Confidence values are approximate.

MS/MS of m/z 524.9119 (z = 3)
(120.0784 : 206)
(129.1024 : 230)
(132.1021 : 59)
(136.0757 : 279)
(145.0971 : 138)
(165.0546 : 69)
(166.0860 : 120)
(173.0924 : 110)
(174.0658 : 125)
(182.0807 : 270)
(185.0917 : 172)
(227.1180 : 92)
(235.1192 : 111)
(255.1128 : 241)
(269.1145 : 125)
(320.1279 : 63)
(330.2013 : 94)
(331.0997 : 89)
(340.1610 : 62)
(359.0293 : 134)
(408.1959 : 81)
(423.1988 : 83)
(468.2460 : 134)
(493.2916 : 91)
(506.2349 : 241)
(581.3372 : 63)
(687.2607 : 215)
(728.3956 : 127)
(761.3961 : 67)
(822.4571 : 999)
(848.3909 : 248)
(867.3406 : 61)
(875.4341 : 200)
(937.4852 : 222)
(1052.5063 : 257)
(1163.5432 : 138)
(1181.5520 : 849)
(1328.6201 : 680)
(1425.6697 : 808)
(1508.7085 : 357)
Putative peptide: M(+15.99)PFEDDNRTRLY, 0.99
Mods: oxidation on M1 | Calculated mass: 1571.7038 Da | Precursor error: +6.4 ppm | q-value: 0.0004 | From protein: Serine/threonine-protein kinase H1 (PSKH1, P11801) | Precursor neutral mass: 1571.714 Da | Residues the ladder does not order: N7-L11
Peak labels: 822.4571 (y6), 1181.5520 (y9), 1425.6697 (y11), 1328.6201 (y10), 136.0757 (Imm-Y), 182.0807 (y1), 1052.5063 (y8), 937.4852 (y7), 687.2607 (b6-CH4SO), 120.0784 (Imm-F), 1163.5432 (y9-H2O)
Likely also present: TAM(+15.99)FIASKY/2 at m/z 524.27, with 173.0924 (b2), 320.1279 (b3), 468.2460 (y4), 728.3956 (y6), 875.4341 (y7)

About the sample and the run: Origin (species): Homo sapiens. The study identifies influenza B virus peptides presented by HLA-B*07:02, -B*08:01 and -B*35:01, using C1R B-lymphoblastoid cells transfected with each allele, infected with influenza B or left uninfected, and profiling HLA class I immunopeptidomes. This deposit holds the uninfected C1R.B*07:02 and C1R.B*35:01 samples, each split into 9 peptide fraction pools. Recorded for this sample: strain: C1R.B*35:01; material: B-lymphoblastoid cells; genotype: transfected with HLA-B*35:01; treatment: uninfected; extract: HLA class I peptides immunopurified with W6/32 antibody; fraction: pool 9. Prep note: protease digestion skipped. Instrument for these spectra: Q Exactive.